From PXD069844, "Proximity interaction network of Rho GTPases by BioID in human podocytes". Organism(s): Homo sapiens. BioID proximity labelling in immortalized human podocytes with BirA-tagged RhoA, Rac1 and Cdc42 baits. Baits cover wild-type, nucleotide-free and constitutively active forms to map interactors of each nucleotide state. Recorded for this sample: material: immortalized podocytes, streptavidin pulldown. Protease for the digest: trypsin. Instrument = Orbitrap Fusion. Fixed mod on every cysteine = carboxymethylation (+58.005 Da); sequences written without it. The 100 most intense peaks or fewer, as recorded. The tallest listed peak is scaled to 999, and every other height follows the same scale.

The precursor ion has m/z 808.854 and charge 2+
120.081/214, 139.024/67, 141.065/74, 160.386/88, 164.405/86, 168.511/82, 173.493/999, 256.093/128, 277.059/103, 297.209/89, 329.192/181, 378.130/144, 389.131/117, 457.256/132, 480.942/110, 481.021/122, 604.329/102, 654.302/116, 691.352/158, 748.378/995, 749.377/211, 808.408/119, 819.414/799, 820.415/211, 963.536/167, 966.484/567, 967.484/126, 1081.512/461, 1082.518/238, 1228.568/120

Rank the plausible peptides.
  GTDDFDFAGSFQGPR [99%]

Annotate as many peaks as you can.
m/z 120.081: F immonium
m/z 141.065: b2-H2O
m/z 256.093: b3-H2O
m/z 329.192: y3
m/z 378.130: int DDF
m/z 389.131: b4
m/z 457.256: y4
m/z 604.329: y5
m/z 691.352: y6
m/z 748.378: y7
m/z 749.377: y7 M+1
m/z 819.414: y8
m/z 820.415: y8 M+1
m/z 966.484: y9
m/z 967.484: y9 M+1
m/z 1081.512: y10
m/z 1082.518: y10 M+1
m/z 1228.568: y11

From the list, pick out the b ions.
b4.

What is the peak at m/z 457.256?
Peak m/z 457.256 -> y4: the last 4 residues (QGPR), charge 1+.